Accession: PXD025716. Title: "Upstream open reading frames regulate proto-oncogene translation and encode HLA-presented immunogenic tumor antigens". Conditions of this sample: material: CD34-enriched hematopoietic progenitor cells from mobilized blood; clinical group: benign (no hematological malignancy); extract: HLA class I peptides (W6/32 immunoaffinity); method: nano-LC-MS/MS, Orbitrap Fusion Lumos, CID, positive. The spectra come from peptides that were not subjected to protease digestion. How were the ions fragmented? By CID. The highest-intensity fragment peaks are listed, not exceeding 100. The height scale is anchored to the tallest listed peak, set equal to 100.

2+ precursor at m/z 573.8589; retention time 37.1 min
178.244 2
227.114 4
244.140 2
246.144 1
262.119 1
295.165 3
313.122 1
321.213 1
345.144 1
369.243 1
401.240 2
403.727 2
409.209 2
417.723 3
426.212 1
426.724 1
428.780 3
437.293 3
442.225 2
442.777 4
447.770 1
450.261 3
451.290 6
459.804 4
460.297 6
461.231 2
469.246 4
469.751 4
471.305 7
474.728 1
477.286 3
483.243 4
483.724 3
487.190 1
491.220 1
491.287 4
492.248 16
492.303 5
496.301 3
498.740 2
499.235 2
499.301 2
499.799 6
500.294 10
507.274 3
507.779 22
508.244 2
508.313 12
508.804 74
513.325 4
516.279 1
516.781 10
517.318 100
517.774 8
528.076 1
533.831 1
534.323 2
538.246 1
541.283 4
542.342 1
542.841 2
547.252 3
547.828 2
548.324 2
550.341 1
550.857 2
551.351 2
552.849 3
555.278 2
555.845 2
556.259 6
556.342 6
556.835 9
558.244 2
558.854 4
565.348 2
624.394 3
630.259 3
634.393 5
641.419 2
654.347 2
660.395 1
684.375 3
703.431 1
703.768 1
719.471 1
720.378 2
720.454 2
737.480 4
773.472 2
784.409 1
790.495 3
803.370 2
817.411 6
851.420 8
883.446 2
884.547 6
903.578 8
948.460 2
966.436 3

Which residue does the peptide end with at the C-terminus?
Residue: leucine or isoleucine (L/I).

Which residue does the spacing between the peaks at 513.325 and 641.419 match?
The spacing of 128.094 matches lysine (K), whose residue mass is 128.095.

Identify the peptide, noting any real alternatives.
SRIRKLFNL
Confidence: very high, 99%

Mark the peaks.
| m/z | ion |
|---|---|
| 508.313 | b8++ |
| 903.578 | y7 |
| 884.547 | b7-NH3 |
| 451.290 | b7++ |
| 499.799 | b8-NH3++ |
| 634.393 | y5 |
| 737.480 | b6-NH3 |
| 513.325 | b4 |
| 227.114 | b2-NH3 |
| 442.777 | b7-NH3++ |
| 496.301 | b4-NH3 |
| 624.394 | b5-NH3 |
| 790.495 | y6 |
| 565.348 | p-NH3++ |
| 244.140 | b2 |
| 773.472 | y6-NH3 |
| 499.301 | b8-H2O++ |
| 641.419 | b5 |
| 321.213 | b5++ |
| 246.144 | y2 |
| 369.243 | b6-NH3++ |

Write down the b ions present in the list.
b2, b4, b5, b7 and b8.